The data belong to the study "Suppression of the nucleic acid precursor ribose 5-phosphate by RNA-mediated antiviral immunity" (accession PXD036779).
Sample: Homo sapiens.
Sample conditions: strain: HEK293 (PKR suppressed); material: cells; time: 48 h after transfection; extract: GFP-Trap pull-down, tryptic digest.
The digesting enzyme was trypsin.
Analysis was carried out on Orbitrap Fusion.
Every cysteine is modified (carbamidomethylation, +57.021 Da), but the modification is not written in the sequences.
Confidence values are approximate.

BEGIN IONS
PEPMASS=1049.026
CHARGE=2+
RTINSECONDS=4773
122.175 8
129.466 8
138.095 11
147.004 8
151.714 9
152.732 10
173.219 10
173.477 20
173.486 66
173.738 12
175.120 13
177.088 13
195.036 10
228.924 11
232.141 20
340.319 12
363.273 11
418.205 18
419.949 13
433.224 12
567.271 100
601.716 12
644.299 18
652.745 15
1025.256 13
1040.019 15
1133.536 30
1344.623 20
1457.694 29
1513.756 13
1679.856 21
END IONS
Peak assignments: 175.120 = y1; 232.141 = y2; 418.205 = y4; 644.299 = y6; 1133.536 = y10; 567.271 = y10++; 1679.856 = b14; 1344.623 = y12-NH3; 1457.694 = y13-NH3; 1040.019 = precursor-H2O++; 433.224 = internal-REF
Proposed sequence: FTFQVIIDGREFPEGEGR
How sure: 0.90
Modified residues: none; Chemical formula: C95H141N25O29; Intensity explained: 51%; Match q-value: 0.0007; Protein's organism: Homo sapiens; Precursor neutral mass: 2096.037 Da; Residues whose order the peaks leave open: F1-D8, G9-F12, P13-E14, G15-E16